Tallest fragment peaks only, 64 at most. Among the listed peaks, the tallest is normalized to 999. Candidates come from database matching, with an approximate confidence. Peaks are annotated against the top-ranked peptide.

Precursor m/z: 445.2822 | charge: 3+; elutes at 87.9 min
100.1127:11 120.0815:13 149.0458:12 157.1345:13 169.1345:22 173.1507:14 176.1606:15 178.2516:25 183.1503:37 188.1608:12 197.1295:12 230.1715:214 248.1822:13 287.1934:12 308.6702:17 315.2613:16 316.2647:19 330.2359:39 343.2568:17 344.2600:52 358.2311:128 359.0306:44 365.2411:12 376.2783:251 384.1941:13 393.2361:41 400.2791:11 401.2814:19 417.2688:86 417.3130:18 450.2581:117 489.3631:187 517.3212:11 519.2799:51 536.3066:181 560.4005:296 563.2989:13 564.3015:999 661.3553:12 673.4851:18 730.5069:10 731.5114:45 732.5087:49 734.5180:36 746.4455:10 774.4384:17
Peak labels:
230.1715  tag ion
365.2411  a1
376.2783  y1
393.2361  b1
450.2581  b2
489.3631  y2
536.3066  a3
560.4005  y3
564.3015  b3
661.3553  b4
673.4851  y4
746.4455  a5
774.4384  b5
Ranked matches: {"[TMT6plex]-YGNPLALK[TMT6plex]": 0.99}
Mods: a TMT 6/10/11-plex tag on the N-terminus and a TMT 6/10/11-plex tag on K8
Formula: C57[13C]8H106N12[15N]2O15
Mass error: +5.7 ppm
Share of listed intensity explained: 72%
Cleavages seen: 7 of 7
Protein match: Cysteine-rich domain-containing protein (Dhaf_2911, B8FYL1)
Location: 32-39
Protein's organism: Desulfitobacterium hafniense
Observed mass: 1332.825 Da
Stretches of unproven order: none

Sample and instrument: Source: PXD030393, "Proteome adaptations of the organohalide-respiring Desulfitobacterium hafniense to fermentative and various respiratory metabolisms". The material is from Desulfitobacterium hafniense DCB-2. The sample: strain: DCB-2; material: cells; extract: OFF-Gel peptide fraction; fraction: 12. Digestion was done with trypsin. Note that the data were acquired on Orbitrap Fusion Lumos with HCD fragmentation.